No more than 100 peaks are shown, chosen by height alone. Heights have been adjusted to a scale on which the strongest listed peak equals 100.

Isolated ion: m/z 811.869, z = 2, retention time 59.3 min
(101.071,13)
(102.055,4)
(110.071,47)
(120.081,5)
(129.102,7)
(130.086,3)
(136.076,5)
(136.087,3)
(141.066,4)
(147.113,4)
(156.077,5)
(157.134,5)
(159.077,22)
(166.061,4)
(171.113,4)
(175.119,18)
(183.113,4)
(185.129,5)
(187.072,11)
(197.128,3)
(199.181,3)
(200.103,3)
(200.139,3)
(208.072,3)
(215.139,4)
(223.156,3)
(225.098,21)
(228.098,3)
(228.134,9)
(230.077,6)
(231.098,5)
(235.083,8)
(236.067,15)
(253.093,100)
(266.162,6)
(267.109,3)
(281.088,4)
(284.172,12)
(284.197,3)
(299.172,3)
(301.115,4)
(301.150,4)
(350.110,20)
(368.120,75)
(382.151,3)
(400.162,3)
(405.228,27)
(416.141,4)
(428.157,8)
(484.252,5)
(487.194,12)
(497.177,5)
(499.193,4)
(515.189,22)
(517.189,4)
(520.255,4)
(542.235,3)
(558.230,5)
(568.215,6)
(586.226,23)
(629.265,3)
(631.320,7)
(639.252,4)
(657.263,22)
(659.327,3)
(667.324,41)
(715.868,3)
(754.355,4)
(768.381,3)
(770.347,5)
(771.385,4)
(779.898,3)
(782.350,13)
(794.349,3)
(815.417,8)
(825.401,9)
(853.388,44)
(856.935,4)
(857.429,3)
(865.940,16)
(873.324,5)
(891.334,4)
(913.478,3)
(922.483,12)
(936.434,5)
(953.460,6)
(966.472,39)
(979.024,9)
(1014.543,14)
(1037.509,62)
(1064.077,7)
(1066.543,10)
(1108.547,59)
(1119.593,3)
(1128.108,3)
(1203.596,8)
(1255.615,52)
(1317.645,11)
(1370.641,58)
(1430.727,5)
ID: DHDFAAIADFDMVR
Confidence: secure, 99%
Modified residues: none | Chemical formula: C71H103N19O23S | Calculated monoisotopic mass: 1621.7195 Da | Matched intensity: 70% | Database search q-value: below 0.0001 | Observed mass: 1621.723 Da | Residues the ladder does not order: M12-V13
Identified fragments: 175.119 y1 | 405.228 y3 | 520.255 y4 | 667.324 y5 | 782.350 y6 | 853.388 y7 | 966.472 y8 | 1037.509 y9 | 1108.547 y10 | 1255.615 y11 | 1370.641 y12 | 754.355 y13 2+ | 253.093 b2 | 368.120 b3 | 515.189 b4 | 586.226 b5 | 657.263 b6 | 770.347 b7 | 235.083 b2-H2O | 350.110 b3-H2O | 497.177 b4-H2O | 568.215 b5-H2O | 639.252 b6-H2O | 225.098 a2 | 487.194 a4 | 558.230 a5 | 629.265 a6 | 157.134 internal-AI-CO | 159.077 internal-AD-CO | 185.129 internal-AI | 187.072 internal-AD | 400.162 internal-HDF | 110.071 immonium H | 120.081 immonium F

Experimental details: Digested with trypsin. Spectra were acquired by HCD fragmentation.